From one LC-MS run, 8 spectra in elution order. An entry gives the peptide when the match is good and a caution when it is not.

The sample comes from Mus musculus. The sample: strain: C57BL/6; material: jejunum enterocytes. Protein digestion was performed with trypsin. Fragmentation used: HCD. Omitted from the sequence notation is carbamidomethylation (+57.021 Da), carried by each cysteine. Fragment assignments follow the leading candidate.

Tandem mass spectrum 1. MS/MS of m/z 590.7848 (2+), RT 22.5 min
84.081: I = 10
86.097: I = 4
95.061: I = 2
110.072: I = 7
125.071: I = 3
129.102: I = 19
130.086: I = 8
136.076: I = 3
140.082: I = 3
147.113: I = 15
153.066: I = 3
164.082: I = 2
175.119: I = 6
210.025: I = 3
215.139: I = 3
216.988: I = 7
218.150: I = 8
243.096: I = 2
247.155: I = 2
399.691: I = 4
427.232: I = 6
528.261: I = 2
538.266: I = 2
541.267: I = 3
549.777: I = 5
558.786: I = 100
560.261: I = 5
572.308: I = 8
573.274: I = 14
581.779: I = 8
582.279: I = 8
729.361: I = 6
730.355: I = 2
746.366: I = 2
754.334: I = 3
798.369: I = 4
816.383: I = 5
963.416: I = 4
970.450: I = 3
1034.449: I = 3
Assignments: y1 (147.113), y2 (218.150), y8 (754.334), b3 (427.232), b7 (729.361), b8 (816.383), b9 (963.416), b10 (1034.449), y1-18 (129.102), y1-17 (130.086), b8-18 (798.369), b8-18^2 (399.691), b10-64 (970.450), parent-64^2 (558.786), parent-18^2 (581.779), parent-17^2 (582.279), immonium K-17 (84.081), immonium L/I (86.097)
Best candidate: [Acetyl]-RLDSGSASM[Oxidation]AK
Estimated confidence: favoured
Alternative assignments: none

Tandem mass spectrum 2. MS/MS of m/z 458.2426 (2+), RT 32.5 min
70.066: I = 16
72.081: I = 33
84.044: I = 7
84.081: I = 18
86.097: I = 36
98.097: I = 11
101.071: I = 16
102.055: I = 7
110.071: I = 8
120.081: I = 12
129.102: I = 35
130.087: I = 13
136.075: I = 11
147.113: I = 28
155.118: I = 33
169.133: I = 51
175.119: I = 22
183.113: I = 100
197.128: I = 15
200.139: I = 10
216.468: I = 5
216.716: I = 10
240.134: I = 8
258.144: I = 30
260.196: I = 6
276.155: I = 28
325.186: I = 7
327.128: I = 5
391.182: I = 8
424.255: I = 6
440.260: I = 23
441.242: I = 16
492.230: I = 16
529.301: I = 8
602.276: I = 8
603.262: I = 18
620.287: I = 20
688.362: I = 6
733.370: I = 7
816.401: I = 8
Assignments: y1 (147.113), y2 (276.155), y3 (391.182), y4 (492.230), y5 (620.287), y6 (733.370), b2 (183.113), b4 (424.255), y1-18 (129.102), y1-17 (130.087), y2-18 (258.144), y5-18 (602.276), y5-17 (603.262), a1 (98.097), a2 (155.118), immonium V (72.081), immonium E-18 (84.044), immonium K-17 (84.081), immonium L/I (86.097), immonium Q (101.071), immonium E (102.055)
Best candidate: [Delta:H(2)C(2)]-VGIQTDEK
Estimated confidence: probable
Alternative assignments: none
Precursor mass error: -0.3 ppm; Taxon: Mus musculus

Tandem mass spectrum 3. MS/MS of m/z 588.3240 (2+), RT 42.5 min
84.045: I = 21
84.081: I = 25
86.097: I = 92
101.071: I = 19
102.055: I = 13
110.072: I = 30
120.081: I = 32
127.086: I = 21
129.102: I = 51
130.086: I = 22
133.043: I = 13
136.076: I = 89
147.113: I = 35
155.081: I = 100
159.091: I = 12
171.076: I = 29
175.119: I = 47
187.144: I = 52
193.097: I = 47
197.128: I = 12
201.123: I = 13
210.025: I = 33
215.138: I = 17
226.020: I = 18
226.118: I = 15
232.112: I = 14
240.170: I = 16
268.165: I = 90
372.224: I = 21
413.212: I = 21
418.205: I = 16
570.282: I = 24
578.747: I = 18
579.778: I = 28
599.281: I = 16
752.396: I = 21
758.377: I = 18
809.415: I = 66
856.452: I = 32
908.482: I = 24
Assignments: y1 (147.113), y3 (413.212), y6 (752.396), y7 (809.415), y8 (908.482), b2 (155.081), b3 (268.165), y1-18 (129.102), y1-17 (130.086), a2 (127.086), a3 (240.170), immonium E-18 (84.045), immonium K-17 (84.081), immonium L/I (86.097), immonium E (102.055), immonium H (110.072)
Best candidate: [Delta:H(2)C(2)]-AGLVGPELHEK
Estimated confidence: favoured
Alternative assignments: none

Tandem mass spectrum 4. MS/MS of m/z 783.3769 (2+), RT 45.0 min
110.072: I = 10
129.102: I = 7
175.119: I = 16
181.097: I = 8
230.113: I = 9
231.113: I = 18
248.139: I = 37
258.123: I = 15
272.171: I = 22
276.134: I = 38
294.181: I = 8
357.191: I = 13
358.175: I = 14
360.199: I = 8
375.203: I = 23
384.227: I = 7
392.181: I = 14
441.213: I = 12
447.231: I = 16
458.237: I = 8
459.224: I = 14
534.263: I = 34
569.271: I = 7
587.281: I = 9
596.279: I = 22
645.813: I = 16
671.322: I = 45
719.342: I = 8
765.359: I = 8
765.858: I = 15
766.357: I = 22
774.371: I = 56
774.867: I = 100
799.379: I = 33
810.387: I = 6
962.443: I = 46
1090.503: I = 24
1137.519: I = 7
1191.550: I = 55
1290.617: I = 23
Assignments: y1 (175.119), y3 (360.199), y4 (447.231), y5 (534.263), y6 (671.322), y7 (799.379), y8 (962.443), y9 (1090.503), y10 (1191.550), y10^2 (596.279), y11 (1290.617), y11^2 (645.813), y12^2 (719.342), b2 (276.134), b3 (375.203), b2-18 (258.123), b3-18 (357.191), b3-17 (358.175), b4-18 (458.237), b4-17 (459.224), b5-17 (587.281), a2 (248.139), parent-18^2 (774.371), parent-17^2 (774.867), int TQ (230.113), immonium H (110.072)
Best candidate: QFVTQYQHSSGQR
Estimated confidence: secure
Alternative assignments: none
Formula: C67H100N22O22; Precursor mass error: +0.6 ppm; Taxon: Mus musculus

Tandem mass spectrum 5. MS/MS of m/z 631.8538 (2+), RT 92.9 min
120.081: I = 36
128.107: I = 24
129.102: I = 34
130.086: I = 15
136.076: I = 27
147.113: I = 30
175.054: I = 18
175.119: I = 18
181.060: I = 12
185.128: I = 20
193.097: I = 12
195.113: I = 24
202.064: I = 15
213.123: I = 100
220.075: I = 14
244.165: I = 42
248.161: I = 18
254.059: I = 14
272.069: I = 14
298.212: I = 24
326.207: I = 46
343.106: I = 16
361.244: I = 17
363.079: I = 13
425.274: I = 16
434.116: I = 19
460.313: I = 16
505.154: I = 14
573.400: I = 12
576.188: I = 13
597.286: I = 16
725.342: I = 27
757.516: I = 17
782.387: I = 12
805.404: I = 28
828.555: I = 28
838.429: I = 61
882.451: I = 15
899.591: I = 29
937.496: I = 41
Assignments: y1 (147.113), y5 (597.286), y6 (725.342), y7 (838.429), y8 (937.496), b2 (213.123), b3 (326.207), b4 (425.274), y1-18 (129.102), y1-17 (130.086), b2-18 (195.113), a1 (128.107), a2 (185.128), a3 (298.212), immonium Y (136.076)
Best candidate: [Acetyl]-LGIVLQEASYK
Estimated confidence: probable
Alternative assignments: none
Formula: C58H95N13O18; Precursor mass error: +1.0 ppm; Taxon: Mus musculus

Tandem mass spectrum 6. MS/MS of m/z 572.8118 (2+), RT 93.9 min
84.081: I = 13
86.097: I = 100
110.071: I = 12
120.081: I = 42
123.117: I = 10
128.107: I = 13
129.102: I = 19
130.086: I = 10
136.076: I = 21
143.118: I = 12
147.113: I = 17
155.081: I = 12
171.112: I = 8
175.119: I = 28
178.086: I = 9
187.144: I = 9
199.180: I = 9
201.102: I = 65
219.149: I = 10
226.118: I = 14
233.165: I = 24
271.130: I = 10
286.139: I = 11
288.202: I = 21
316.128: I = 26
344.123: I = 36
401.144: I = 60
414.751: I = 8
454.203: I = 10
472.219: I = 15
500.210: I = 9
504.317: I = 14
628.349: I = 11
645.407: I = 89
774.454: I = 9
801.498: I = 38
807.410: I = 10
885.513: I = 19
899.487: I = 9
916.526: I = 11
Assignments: y1 (175.119), y2 (288.202), y5 (645.407), y7 (801.498), y8 (916.526), b2 (344.123), b3 (401.144), b4 (500.210), a1 (201.102), a2 (316.128), a4 (472.219), immonium L/I (86.097), immonium F (120.081)
Best candidate: [Acetyl]-WDGVPFILR
Estimated confidence: probable
Alternative assignments: none
Formula: C56H81N13O13; Precursor mass error: +1.2 ppm

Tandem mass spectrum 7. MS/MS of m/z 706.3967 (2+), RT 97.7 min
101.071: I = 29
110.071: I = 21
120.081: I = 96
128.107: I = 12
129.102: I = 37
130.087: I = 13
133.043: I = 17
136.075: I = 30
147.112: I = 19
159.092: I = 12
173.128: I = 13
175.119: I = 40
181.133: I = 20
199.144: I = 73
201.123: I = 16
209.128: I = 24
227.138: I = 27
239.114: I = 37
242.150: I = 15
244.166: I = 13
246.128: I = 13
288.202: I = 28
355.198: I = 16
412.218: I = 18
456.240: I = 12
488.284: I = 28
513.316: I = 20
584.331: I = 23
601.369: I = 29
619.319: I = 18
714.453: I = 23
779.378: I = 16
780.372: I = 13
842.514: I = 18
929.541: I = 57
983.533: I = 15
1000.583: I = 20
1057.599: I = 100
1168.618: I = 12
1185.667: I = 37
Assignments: y1 (175.119), y2 (288.202), y4 (488.284), y5 (601.369), y6 (714.453), y7 (842.514), y8 (929.541), y9 (1000.583), y10 (1057.599), y11 (1185.667), b2 (227.138), b3 (355.198), b4 (412.218), y5-17 (584.331), y11-17 (1168.618), b2-18 (209.128), a2 (199.144), int LQ (242.150), immonium Q (101.071)
Best candidate: [Acetyl]-ALQGASQIIAEIR
Estimated confidence: favoured
Alternative assignments: none

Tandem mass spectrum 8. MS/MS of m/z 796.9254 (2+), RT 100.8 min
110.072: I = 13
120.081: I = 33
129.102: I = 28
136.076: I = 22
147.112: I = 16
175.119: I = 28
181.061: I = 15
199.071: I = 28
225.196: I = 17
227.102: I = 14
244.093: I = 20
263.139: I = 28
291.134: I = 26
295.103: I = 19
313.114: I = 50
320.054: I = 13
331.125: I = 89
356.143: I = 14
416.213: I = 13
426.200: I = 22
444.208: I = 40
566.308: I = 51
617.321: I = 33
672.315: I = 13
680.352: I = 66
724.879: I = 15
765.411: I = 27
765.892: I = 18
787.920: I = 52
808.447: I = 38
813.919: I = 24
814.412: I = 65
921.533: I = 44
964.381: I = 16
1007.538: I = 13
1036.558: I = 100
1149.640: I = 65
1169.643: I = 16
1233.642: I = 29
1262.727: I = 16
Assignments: y1 (175.119), y4 (566.308), y5 (680.352), y6 (808.447), y7 (921.533), y8 (1036.558), y9 (1149.640), y10 (1262.727), b3 (331.125), b4 (444.208), b6 (672.315), b2-18 (199.071), b3-18 (313.114), b4-18 (426.200), a4 (416.213), parent-18^2 (787.920), immonium F (120.081)
Best candidate: [Acetyl]-SSNLLDLKNPFFR
Estimated confidence: probable
Alternative assignments: none
Formula: C73H113N19O21; Precursor mass error: +0.3 ppm; Taxon: Mus musculus